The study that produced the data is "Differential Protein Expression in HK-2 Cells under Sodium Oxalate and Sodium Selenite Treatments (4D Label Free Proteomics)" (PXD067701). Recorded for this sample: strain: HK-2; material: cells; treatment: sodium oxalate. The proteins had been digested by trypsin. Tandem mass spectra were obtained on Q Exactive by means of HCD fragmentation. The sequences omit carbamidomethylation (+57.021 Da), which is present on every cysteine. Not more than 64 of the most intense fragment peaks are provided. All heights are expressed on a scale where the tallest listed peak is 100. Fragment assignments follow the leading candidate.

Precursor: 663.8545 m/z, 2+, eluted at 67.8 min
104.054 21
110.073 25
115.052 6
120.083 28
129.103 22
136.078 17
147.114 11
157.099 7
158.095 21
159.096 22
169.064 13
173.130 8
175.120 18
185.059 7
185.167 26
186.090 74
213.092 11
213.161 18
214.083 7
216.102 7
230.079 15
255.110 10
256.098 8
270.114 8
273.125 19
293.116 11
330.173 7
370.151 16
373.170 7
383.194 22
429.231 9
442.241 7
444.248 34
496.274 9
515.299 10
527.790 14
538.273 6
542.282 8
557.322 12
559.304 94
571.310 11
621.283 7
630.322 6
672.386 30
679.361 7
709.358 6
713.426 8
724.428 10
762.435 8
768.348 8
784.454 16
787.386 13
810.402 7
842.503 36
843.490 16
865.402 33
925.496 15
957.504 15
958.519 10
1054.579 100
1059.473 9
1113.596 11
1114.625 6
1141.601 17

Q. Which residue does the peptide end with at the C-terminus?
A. R, that is, arginine.

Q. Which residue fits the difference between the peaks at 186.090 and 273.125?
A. The gap comes to 87.035. The residue that fits is serine (S), residue mass 87.032.

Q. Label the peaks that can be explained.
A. {"158.095": "a2", "159.096": "Imm-W", "169.064": "b2-NH3", "175.120": "y1", "186.090": "b2", "255.110": "b3-H2O", "256.098": "b3-NH3", "273.125": "b3", "383.194": "internal PDGL", "444.248": "y3-H2O", "527.790": "y9(2+)", "542.282": "y4-NH3", "559.304": "y4", "571.310": "y10(2+)", "672.386": "y5", "842.503": "y7", "957.504": "y8", "1054.579": "y9", "1141.601": "y10"}

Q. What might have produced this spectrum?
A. NASPDGLIPWTR (very high, 99%)

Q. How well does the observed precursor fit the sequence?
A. The expected m/z is 663.8437, making the error +16.3 ppm.